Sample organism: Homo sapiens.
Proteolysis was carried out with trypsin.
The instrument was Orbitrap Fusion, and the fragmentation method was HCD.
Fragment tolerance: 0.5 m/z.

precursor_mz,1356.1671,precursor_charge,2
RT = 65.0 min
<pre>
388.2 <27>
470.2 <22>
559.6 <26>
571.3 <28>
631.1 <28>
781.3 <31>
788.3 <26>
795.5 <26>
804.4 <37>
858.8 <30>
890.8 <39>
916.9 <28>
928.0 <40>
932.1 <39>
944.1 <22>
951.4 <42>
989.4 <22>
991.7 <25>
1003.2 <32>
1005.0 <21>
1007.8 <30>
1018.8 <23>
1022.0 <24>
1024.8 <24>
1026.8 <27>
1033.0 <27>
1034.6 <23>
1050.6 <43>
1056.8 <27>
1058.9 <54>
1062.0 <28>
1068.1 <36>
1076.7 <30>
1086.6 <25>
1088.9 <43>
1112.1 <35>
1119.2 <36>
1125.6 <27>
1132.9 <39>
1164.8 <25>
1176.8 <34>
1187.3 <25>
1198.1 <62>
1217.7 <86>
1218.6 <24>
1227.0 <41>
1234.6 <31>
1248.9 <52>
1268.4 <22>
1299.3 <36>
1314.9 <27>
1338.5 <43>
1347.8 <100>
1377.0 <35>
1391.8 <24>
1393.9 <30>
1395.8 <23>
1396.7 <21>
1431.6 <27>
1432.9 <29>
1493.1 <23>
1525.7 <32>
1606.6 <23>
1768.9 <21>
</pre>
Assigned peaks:
* 1076.7 = y10+
* 1395.8 = y13+
* 1248.9 = y23++
* 1299.3 = y24++
* 951.4 = b9+
* 1187.3 = b11+
* 1431.6 = b13+
* 1068.1 = b20++
* 1198.1 = b22++
* 571.3 = a6+
* 1396.7 = y13+ M+1
Best match: NTGVQVTHNHVEDGFHGAFSFLGLK [0.99]
Molecular formula: C122H179N35O36
Calculated monoisotopic mass: 2710.3252 Da
Bonds covered: 9 of 24
Protein's organism: Homo sapiens
Neutral mass: 2710.320 Da